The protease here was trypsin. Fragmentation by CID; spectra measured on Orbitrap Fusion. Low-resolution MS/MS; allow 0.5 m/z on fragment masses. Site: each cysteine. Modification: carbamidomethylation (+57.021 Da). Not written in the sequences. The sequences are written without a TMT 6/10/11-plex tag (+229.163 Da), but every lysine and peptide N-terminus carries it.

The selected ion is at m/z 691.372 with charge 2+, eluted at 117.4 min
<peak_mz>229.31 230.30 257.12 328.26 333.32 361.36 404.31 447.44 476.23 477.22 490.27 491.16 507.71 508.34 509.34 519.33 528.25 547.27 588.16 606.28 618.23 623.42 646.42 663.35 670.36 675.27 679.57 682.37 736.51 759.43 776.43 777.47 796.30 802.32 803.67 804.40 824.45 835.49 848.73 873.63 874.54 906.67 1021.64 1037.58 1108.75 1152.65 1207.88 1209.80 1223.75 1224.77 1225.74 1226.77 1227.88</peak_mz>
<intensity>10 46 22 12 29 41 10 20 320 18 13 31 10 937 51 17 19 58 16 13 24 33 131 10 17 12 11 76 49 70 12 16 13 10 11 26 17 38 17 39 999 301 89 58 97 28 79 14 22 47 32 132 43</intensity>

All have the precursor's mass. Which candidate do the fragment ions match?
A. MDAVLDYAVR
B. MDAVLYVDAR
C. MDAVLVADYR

A
Match counts for b and y ions: 15 for A, 11 for B and 11 for C.

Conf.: 0.99
Fragment assignments: 874.54 = b(6); 508.34 = y(4); 476.23 = b(2); 906.67 = y(8); 646.42 = b(4); 1108.75 = b(8); 1021.64 = y(9); 1207.88 = b(9); 682.37 = prec-H2O++; 759.43 = b(5); 547.27 = b(3); 1037.58 = b(7); 509.34 = y(4) iso1; 736.51 = y(6); 361.36 = b(1); 835.49 = y(7); 623.42 = y(5); 333.32 = a(1); 257.12 = y(2)-NH3; 477.22 = b(2) iso1